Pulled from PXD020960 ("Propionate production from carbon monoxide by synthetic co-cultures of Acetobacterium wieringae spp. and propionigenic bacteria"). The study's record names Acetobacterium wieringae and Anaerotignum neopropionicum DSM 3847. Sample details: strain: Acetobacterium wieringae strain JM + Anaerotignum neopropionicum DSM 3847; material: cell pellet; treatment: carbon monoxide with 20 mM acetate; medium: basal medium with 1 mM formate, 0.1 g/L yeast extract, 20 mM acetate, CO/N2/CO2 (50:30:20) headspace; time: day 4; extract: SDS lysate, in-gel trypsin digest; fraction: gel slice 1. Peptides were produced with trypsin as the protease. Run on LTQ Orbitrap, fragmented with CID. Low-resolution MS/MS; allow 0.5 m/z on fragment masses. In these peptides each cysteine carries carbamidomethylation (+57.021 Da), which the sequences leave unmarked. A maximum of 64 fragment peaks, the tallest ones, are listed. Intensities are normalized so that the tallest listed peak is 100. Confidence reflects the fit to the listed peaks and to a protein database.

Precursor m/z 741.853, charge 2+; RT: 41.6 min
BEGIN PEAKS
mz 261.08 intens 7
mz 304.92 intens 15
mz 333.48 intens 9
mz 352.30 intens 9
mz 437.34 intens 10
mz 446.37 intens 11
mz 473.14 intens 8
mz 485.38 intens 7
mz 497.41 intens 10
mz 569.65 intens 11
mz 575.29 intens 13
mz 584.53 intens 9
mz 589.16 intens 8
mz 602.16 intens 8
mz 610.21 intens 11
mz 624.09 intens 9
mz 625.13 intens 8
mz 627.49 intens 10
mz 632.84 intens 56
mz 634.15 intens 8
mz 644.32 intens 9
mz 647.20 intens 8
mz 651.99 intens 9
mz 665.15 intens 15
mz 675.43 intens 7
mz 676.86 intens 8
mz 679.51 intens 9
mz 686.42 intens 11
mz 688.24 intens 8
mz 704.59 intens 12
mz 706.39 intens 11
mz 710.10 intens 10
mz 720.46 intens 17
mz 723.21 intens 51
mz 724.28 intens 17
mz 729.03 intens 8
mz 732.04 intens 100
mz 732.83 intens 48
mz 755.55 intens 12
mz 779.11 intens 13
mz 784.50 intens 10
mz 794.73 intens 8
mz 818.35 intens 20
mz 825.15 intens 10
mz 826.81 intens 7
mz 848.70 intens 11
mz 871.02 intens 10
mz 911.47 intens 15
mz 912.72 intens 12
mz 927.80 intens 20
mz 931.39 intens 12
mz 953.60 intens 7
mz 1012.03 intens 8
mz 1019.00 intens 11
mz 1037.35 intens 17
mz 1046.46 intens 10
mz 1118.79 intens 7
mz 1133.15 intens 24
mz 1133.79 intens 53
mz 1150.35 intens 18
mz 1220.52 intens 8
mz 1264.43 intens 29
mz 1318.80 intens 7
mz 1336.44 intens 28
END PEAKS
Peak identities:
y3+	446.37
y4+	575.29
y6+	818.35
y7+	931.39
y8+	1046.46
y9+	1133.79
y10+	1264.43
y10++	632.84
y11++	706.39
b6+	665.15
b7+	779.11
b9+	1037.35
b10+	1150.35
b11+	1336.44
b6-H2O+	647.20
Possible sequences:
1) AFMSDLNEELWK (prob. 99%)
Mods: none; Formula: C67H99N15O21S; Calculated monoisotopic mass: 1481.6861 Da; Matched intensity: 32%; Precursor neutral mass: 1481.691 Da; Order taken from the database: none